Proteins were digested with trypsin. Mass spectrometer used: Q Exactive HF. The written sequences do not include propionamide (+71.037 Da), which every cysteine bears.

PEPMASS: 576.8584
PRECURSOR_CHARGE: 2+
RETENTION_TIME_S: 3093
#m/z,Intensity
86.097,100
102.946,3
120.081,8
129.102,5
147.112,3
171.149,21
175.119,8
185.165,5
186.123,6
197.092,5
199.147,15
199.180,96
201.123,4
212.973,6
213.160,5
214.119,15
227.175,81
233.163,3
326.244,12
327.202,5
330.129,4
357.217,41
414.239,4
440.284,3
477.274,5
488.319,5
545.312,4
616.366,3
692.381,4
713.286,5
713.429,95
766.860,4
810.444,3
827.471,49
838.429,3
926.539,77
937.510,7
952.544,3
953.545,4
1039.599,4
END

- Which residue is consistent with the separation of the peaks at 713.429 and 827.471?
  It works out to 114.042, which fits asparagine (N) (residue mass 114.043).

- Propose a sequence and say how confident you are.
  IIVNPQTVLR (prob. 0.99)

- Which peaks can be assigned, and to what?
  175.119 (y1) | 488.319 (y4) | 713.429 (y6) | 357.217 (y6^2+) | 827.471 (y7) | 414.239 (y7^2+) | 926.539 (y8) | 227.175 (b2) | 326.244 (b3) | 440.284 (b4) | 810.444 (y7-NH3) | 199.180 (a2) | 185.165 (internal IV-CO) | 186.123 (internal VN-CO) | 201.123 (internal TV) | 213.160 (internal IV) | 214.119 (internal VN) | 327.202 (internal IVN) | 86.097 (imm. L/I)

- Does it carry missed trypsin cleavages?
  The peptide contains none.

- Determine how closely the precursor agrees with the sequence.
  Theory gives m/z 576.8586; the error is then -0.3 ppm.

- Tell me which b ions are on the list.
  b2, b3 and b4.

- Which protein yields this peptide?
  Large ribosomal subunit protein bL21m (MRPL21, Q2TBS2), residues 189 to 198.